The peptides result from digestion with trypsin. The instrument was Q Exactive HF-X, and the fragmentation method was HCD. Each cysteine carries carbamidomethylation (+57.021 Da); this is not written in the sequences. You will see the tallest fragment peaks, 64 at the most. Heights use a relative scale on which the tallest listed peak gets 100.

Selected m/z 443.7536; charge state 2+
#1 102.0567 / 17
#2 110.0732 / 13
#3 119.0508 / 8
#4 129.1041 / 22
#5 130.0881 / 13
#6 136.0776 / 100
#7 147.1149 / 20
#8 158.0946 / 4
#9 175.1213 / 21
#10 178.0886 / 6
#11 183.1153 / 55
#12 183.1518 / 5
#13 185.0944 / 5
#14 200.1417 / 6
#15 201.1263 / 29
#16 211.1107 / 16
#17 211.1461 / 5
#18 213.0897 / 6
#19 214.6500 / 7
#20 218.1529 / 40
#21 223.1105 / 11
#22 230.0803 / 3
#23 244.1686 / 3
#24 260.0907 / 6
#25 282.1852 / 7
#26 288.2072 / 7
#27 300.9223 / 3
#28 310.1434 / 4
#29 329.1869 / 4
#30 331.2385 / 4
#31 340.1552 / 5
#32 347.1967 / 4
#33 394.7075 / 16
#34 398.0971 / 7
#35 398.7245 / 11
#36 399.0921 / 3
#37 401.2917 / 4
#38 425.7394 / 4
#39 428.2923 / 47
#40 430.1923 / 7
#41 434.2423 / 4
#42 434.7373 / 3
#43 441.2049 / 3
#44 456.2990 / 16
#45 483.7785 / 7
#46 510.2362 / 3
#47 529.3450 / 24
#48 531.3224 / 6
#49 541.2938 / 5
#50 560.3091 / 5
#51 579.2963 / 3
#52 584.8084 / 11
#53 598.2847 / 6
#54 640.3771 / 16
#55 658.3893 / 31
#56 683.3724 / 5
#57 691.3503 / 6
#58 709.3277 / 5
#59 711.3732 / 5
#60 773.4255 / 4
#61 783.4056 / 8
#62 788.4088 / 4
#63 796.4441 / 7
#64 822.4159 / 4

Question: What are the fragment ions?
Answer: 428.2923 y4, 218.1529 y2, 658.3893 y6, 201.1263 a2, 529.3450 y5, 129.1041 y1-H2O, 147.1149 y1, 102.0567 a1, 211.1107 b2-H2O, 640.3771 y6-H2O, 130.0881 y1-NH3, 282.1852 PLA internal, 214.6500 y4 2+, 200.1417 y2-H2O, 340.1552 b3-H2O, 331.2385 y3, 441.2049 b4-H2O

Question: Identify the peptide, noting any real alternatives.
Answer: {"EVETPLAK": 0.99}

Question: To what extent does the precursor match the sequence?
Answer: Expected m/z 443.7477; deviation +13.4 ppm.

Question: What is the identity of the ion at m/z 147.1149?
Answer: Identity of m/z 147.1149: y1 - the last residue (K), charge 1+.